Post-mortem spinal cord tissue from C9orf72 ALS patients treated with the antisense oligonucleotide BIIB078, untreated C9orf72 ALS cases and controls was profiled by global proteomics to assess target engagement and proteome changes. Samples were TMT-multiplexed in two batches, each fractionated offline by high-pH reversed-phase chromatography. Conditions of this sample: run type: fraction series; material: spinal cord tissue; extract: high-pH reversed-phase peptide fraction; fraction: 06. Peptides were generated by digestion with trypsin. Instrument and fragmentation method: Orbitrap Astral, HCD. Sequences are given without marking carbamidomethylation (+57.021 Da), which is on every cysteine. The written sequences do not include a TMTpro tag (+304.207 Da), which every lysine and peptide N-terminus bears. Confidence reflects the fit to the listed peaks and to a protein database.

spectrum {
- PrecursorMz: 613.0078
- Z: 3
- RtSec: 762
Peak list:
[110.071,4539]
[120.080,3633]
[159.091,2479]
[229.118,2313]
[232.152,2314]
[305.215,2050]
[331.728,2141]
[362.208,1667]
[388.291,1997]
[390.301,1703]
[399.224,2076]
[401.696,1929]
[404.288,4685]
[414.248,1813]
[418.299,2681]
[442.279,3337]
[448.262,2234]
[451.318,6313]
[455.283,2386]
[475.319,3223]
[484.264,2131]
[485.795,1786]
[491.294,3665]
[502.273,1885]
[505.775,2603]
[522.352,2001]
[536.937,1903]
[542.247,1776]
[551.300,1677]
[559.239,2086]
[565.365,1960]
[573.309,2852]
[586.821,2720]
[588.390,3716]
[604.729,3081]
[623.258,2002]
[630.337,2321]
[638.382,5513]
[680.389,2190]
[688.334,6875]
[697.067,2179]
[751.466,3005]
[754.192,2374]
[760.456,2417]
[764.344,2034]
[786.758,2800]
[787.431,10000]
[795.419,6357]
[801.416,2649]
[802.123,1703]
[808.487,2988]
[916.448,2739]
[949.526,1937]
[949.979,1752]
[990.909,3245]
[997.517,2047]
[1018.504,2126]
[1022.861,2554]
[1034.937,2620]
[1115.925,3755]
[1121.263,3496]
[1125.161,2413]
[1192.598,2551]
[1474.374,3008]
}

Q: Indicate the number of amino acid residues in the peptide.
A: A total of 14 residues.

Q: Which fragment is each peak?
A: 502.273 (y4), 573.309 (y5), 688.334 (y6), 801.416 (y7), 916.448 (y8), 638.382 (b3), 751.466 (b4), 808.487 (b5), 484.264 (y4-H2O), 399.224 (int(LGLD)), 120.080 (imm(F)), 305.215 (intact tag)

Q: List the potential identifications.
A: VSFLGLDLDAQQAR - 0.99

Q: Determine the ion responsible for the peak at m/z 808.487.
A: m/z: 808.487 | Ion: b5 | Description: the first 5 residues (VSFLG), charge 1+

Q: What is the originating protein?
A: Angiotensin-converting enzyme (ACE, P12821), residues 1243 to 1256.

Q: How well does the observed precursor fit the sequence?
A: The expected m/z is 613.0095, making the error -2.7 ppm.